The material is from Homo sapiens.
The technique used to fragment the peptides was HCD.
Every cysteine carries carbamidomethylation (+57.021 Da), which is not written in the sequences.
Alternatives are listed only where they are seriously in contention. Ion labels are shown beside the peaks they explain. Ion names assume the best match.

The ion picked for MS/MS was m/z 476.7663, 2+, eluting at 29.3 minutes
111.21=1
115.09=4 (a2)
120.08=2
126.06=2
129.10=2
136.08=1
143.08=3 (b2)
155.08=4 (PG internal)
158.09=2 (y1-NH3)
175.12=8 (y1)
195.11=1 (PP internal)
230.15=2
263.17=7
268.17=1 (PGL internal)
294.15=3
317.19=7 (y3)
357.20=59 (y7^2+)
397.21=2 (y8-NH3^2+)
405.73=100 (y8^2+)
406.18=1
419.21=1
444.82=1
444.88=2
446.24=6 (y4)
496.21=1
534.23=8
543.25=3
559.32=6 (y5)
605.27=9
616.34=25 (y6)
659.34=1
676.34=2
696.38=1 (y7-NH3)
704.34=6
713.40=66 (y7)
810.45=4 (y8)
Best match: AAPPGLEAAR
Estimated confidence: near certain, 99%
Close rivals: none found
Mods: none
Calculated mass: 951.5138 Da
Residues whose order the peaks leave open: none